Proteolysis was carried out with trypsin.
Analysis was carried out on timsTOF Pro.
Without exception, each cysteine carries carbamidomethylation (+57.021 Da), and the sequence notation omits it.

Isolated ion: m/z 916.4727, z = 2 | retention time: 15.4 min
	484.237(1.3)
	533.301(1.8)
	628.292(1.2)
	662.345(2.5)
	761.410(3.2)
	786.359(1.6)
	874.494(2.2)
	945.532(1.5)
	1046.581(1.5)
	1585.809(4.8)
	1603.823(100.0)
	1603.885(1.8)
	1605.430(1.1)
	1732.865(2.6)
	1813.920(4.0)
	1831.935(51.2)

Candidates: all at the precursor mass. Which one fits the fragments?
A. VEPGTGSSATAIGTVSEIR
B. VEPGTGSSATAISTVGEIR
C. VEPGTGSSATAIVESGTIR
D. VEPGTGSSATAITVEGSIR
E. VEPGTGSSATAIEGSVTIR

C.

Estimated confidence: 0.99
Explained peaks: {"b5": 484.237, "y5": 533.301, "b7": 628.292, "y6": 662.345, "y7": 761.410, "b9": 786.359, "y8": 874.494, "y9": 945.532, "y10": 1046.581, "y17-H2O": 1585.809, "y17": 1603.823, "y18": 1732.865, "precursor": 1831.935}